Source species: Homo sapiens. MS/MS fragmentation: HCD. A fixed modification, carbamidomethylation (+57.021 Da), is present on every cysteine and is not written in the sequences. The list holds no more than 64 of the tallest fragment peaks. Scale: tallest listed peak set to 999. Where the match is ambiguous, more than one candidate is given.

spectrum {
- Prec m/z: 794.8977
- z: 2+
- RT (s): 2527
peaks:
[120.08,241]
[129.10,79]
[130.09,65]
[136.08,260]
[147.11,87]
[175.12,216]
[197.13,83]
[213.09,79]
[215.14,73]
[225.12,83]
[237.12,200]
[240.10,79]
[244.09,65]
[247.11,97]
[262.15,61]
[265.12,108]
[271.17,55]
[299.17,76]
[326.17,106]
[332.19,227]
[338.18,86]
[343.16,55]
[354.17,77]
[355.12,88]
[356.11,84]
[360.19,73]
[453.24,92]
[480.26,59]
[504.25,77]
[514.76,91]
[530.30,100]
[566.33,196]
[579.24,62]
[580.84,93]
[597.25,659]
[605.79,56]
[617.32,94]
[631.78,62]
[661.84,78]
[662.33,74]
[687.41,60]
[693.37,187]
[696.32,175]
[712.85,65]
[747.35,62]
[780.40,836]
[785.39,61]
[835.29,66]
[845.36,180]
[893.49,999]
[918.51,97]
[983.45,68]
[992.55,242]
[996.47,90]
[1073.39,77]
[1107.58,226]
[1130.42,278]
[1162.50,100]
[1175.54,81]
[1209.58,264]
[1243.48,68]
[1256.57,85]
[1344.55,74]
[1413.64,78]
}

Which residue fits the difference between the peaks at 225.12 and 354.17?
With a residue mass of 129.04, glutamate (E) matches the gap of 129.05.

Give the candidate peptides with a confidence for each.
[Gln->pyro-Glu]-QLEQDVLSYQNLR
Probability: 0.90
Also possible: nothing close

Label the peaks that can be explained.
* 175.12 = y_1
* 530.30 = y_4
* 693.37 = y_5
* 780.40 = y_6
* 893.49 = y_7
* 992.55 = y_8
* 1107.58 = y_9
* 225.12 = b_2
* 354.17 = b_3
* 597.25 = b_5
* 696.32 = b_6
* 271.17 = y_2-NH3
* 579.24 = b_5-H2O
* 197.13 = a_2
* 326.17 = a_3
* 244.09 = QD internal
* 343.16 = QDV internal
* 136.08 = imm. Y

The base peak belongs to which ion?
The peak at m/z 893.49 is assigned to y_7, which represents the last 7 residues (LSYQNLR), charge 1+.

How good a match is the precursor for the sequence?
The computed m/z is 794.9019; the error is therefore -5.3 ppm.